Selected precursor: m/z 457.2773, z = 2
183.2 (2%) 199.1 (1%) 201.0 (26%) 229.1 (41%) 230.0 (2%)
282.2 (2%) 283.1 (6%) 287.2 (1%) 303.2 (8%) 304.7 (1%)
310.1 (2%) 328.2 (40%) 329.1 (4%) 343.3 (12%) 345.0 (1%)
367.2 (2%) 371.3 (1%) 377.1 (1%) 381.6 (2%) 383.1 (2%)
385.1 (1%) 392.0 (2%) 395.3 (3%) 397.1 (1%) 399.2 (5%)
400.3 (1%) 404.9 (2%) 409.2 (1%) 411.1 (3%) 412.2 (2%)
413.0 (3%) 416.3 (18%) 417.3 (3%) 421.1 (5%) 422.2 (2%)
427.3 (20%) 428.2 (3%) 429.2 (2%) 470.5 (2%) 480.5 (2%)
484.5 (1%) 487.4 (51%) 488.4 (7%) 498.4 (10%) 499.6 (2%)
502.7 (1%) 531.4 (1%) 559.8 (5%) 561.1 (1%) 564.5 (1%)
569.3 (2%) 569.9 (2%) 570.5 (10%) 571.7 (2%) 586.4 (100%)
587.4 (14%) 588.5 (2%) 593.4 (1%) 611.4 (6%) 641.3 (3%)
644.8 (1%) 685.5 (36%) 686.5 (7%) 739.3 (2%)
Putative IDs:
1. DLVVALQR	99%
PTMs: none | Formula: C40H72N12O12 | Calculated monoisotopic mass: 912.5393 Da | Intensity explained: 79% | Bond coverage: 6 of 7 | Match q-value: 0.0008 | Protein match: Plasma membrane ATPase 1 (pma1, P09627) | Location: 902-909 | Order taken from the database: D1-L2
Interpreted peaks:
183.2 (2%)[n/a] 199.1 (1%)[n/a] 201.0 (26%)[a2] 229.1 (41%)[b2] 230.0 (2%)[n/a]
282.2 (2%)[n/a] 283.1 (6%)[n/a] 287.2 (1%)[n/a] 303.2 (8%)[y2] 304.7 (1%)[n/a]
310.1 (2%)[n/a] 328.2 (40%)[b3] 329.1 (4%)[n/a] 343.3 (12%)[y6^2+] 345.0 (1%)[n/a]
367.2 (2%)[n/a] 371.3 (1%)[n/a] 377.1 (1%)[n/a] 381.6 (2%)[n/a] 383.1 (2%)[n/a]
385.1 (1%)[n/a] 392.0 (2%)[n/a] 395.3 (3%)[n/a] 397.1 (1%)[n/a] 399.2 (5%)[n/a]
400.3 (1%)[n/a] 404.9 (2%)[n/a] 409.2 (1%)[n/a] 411.1 (3%)[n/a] 412.2 (2%)[n/a]
413.0 (3%)[n/a] 416.3 (18%)[y3] 417.3 (3%)[y3 13C] 421.1 (5%)[n/a] 422.2 (2%)[n/a]
427.3 (20%)[b4] 428.2 (3%)[b4 13C] 429.2 (2%)[n/a] 470.5 (2%)[n/a] 480.5 (2%)[n/a]
484.5 (1%)[n/a] 487.4 (51%)[y4] 488.4 (7%)[y4 13C] 498.4 (10%)[b5] 499.6 (2%)[n/a]
502.7 (1%)[n/a] 531.4 (1%)[n/a] 559.8 (5%)[n/a] 561.1 (1%)[n/a] 564.5 (1%)[n/a]
569.3 (2%)[n/a] 569.9 (2%)[n/a] 570.5 (10%)[n/a] 571.7 (2%)[n/a] 586.4 (100%)[y5]
587.4 (14%)[y5 13C] 588.5 (2%)[n/a] 593.4 (1%)[n/a] 611.4 (6%)[b6] 641.3 (3%)[n/a]
644.8 (1%)[n/a] 685.5 (36%)[y6] 686.5 (7%)[y6 13C] 739.3 (2%)[b7]

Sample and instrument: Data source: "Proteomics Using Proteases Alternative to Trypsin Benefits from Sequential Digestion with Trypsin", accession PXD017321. Taxon: Schizosaccharomyces pombe OY26. Sample details: strain: oy26; material: whole cell lysate; extract: in-gel digest with AspN. Peptides were produced with Asp-N as the protease. MS2 spectra: CID, acquired on LTQ Orbitrap Elite. The fragment scans are low resolution (about ±0.5 m/z).